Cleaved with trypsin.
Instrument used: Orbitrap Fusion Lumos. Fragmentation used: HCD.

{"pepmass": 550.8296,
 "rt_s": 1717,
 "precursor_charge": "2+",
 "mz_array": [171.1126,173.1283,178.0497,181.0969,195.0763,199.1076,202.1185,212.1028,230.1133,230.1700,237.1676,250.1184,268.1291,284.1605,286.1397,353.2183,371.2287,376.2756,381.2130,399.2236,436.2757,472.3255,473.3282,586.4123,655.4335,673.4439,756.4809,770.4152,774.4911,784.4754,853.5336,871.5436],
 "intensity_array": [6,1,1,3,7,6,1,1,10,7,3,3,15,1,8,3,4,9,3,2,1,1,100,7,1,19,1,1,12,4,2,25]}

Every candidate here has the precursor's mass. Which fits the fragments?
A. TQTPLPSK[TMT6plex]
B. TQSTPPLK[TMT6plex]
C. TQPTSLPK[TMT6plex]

TQPTSLPK[TMT6plex], option C. b and y ions matched in the spectrum: 5 for A, 5 for B and 8 for C.

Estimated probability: 99%
Peaks accounted for: y1 = 376.2756; y2 = 473.3282; y3 = 586.4123; y4 = 673.4439; y5 = 774.4911; y6 = 871.5436; y6²⁺ = 436.2757; b2 = 230.1133; y4-H2O = 655.4335; y5-H2O = 756.4809; y6-H2O = 853.5336; b2-H2O = 212.1028; a2 = 202.1185; int PT-CO = 171.1126; int PT-H2O = 181.0969; int PT = 199.1076; int PTS-H2O = 268.1291; int PTS = 286.1397; int PTSL = 399.2236; intact tag = 230.1700